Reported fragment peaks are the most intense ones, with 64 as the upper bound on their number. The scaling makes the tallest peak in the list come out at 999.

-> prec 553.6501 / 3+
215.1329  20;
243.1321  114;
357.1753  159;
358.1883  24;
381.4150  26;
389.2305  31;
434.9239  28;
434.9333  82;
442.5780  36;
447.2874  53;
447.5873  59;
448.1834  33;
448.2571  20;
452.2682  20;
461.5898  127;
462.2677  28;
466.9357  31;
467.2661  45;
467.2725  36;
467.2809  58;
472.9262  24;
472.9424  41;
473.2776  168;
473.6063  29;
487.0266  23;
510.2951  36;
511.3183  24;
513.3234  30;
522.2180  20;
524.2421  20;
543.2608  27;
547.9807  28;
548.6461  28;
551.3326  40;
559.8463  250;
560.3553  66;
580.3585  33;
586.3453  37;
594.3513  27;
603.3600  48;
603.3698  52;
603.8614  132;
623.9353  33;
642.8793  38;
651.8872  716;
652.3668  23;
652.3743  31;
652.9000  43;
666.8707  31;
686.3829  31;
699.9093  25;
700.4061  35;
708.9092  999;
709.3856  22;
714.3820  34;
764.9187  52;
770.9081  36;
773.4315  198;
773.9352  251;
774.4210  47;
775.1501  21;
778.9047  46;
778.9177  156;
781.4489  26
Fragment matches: 708.9092 -> y_13++, 651.8872 -> y_12++, 773.9352 -> y_14++ isotope, 559.8463 -> y_10++, 773.4315 -> y_14++, 357.1753 -> b_3+, 243.1321 -> b_2+, 447.2874 -> y_8++, 764.9187 -> y_14-NH3++, 603.3600 -> y_11++, 472.9424 -> y_13+++, 551.3326 -> y_10-NH3++, 642.8793 -> y_12-H2O++, 700.4061 -> y_13-H2O++ isotope, 434.9239 -> y_12+++, 547.9807 -> precursor-NH3+++, 594.3513 -> y_11-H2O++, 699.9093 -> y_13-H2O++, 511.3183 -> y_9++, 524.2421 -> b_5-NH3+
Best match: LENPSPQAPARRLLP (prob. 99%)
Monoisotopic mass: 1657.9264 Da; Explained intensity: 62%; Bonds covered: 7 of 14; Protein match: ProSAAS (Pcsk1n, Q9QXV0); Observed mass: 1657.928 Da; Stretches of unproven order: A8-P15

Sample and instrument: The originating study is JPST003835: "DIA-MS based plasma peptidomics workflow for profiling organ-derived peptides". The origin of the sample is Mus musculus. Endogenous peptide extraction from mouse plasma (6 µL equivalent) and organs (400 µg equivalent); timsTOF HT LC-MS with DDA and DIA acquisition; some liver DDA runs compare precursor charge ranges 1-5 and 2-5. Conditions of this sample: material: hippocampus; extract: endogenous peptide extract. The peptides were measured without protease digestion. These spectra were measured on timsTOF HT.